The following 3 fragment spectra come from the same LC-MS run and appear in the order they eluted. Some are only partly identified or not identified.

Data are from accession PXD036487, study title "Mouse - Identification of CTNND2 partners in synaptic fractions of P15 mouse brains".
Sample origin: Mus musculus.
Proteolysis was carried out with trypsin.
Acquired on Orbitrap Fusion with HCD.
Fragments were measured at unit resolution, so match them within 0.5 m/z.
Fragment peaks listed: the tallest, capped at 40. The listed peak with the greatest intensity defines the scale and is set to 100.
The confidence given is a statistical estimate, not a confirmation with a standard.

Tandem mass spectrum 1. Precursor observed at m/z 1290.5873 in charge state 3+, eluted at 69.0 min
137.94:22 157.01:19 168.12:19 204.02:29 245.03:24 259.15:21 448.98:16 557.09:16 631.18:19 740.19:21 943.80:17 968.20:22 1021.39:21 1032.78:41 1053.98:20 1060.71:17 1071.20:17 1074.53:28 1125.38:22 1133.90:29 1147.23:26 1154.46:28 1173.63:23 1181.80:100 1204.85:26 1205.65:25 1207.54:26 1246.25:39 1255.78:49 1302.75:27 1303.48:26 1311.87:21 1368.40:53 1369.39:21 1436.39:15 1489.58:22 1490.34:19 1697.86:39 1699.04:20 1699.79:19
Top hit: RAACEQLHQQQQQQQEETTAATLLLQGEEEGEED at M+1, 15%; or RAACEQLHQQ(+0.98)QQQQQEETTAATLLLQGEEEGEED, 5%; or RAACEQLHQ(+0.98)QQQQQQEETTAATLLLQGEEEGEED, 5%; or RAACEQLHQQQQ(+0.98)QQQEETTAATLLLQGEEEGEED, 5%
Fragment ions, taking the likeliest candidate: 448.98 y4 | 1021.39 y9 | 968.20 b16^2 | 1032.78 b17^2 +E | 1133.90 b19^2 +TT | 1204.85 b21^2 +AA | 1311.87 b23^2 +TL | 1368.40 b24^2 +L | 245.03 y2-18 | 1302.75 b23-18^2 | 1246.25 b33^3 or b22-18^2

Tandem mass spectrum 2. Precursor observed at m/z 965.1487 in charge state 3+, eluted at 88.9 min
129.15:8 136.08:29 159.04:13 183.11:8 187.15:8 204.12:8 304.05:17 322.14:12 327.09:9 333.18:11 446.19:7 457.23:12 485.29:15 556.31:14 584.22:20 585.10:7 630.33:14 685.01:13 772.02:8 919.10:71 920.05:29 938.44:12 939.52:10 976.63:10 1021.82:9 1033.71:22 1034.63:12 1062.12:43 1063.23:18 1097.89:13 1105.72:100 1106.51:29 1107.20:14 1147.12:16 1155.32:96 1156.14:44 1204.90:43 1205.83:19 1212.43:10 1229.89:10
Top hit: ASYYVVSGNDPANGEPSRAVLDALLEGK at M+1, 85%
Calculated monoisotopic mass: 2891.4301 Da | Share of listed intensity explained: 66%
Fragment ions: 204.12 y2 +GK | 333.18 y3 +E | 446.19 y4 +L | 630.33 y6 +AL | 685.01 y13^2 | 919.10 y18^2 | 976.63 y19^2 +D | 1033.71 y20^2 +N | 1062.12 y21^2 +G | 1105.72 y22^2 +S | 1155.32 y23^2 +V | 1204.90 y24^2 +V | 159.04 b2 +AS | 322.14 b3 +Y | 485.29 b4 +Y | 584.22 b5 +V | 129.15 y1-18 | 187.15 y2-17 | 304.05 b3-18 | 136.08 Imm-Y | 585.10 b5+i

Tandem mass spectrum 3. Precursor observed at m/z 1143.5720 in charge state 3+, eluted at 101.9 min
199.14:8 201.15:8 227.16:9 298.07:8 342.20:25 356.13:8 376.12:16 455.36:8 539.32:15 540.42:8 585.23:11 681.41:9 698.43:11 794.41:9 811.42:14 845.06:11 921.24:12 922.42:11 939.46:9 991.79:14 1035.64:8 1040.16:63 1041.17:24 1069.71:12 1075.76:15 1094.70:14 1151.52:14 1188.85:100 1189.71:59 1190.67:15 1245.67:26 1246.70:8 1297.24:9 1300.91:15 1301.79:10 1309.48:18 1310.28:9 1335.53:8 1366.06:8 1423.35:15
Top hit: unknown